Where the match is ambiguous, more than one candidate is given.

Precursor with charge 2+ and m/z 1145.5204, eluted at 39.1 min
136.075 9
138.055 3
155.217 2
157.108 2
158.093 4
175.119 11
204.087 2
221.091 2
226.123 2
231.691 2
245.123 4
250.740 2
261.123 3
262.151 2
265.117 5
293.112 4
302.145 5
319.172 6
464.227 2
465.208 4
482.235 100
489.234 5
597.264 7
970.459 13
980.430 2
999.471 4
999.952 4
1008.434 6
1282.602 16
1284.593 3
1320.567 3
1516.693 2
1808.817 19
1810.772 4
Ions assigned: y1 = 175.119; y2 = 262.151; y3 = 319.172; y4 = 482.235; y5 = 597.264; y8 = 970.459; y11 = 1282.602; y18 2+ = 999.471; b2 = 293.112; b9 = 1008.434; b12 = 1320.567; b16 = 1808.817; y1-H2O = 157.108; y1-NH3 = 158.093; y2-NH3 = 245.123; y3-NH3 = 302.145; y4-H2O = 464.227; y4-NH3 = 465.208; a2 = 265.117; int YG = 221.091; int PY = 261.123; int PYID = 489.234; Imm-Y = 136.075
Top hit: YEGGETSQRPSQPYIDYGSR (prob. 90%)
Modified residues: none
Monoisotopic mass: 2289.0298 Da
Precursor error: -1.6 ppm
Backbone bonds with an ion: 8 of 19
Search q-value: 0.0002
From protein: Laccase abr2 (abr2, E9RBR0)

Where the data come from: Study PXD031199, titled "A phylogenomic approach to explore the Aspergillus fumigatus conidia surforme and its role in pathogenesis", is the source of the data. Trypsin shaving of 1e9 conidia for 5 min at 37 C, filtered, acidified, dried; nanoLC (C18, 90 min gradient) on Q Exactive HF, Top15 DDA, positive mode. Experimental condition: material: conidial surface peptides (trypsin shaving); medium: potato dextrose agar. The digesting enzyme was trypsin. Measured on Q Exactive HF.